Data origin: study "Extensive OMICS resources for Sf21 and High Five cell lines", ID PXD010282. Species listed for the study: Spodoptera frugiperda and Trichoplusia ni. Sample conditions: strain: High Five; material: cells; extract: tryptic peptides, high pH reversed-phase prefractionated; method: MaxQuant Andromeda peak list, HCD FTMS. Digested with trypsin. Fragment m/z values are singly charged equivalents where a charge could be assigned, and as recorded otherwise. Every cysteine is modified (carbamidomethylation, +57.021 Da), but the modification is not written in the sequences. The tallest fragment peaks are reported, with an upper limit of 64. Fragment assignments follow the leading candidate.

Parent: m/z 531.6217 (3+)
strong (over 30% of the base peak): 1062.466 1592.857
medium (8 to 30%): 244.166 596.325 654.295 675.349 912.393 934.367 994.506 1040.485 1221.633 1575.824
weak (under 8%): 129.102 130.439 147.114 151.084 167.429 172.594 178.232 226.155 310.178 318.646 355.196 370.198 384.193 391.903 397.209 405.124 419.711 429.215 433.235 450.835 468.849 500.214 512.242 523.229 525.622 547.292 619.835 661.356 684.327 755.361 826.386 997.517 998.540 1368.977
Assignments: 147.114 = y1, 244.166 = y2, 596.325 = b5, 433.235 = b8(2+), 994.506 = b9, 547.292 = b10(2+), 1221.633 = b11, 675.349 = b12(2+), 129.102 = y1-H2O, 226.155 = y2-H2O, 355.196 = y3-NH3, 525.622 = p-H2O(3+), 1592.857 = p, 397.209 = PAEV internal
Proposed peptides:
1. RRPADTPAEVQQPK - 99%
Modified residues: none | Formula: C67H113N23O22 | Order not shown by the fragments: R1-D5, T6-A8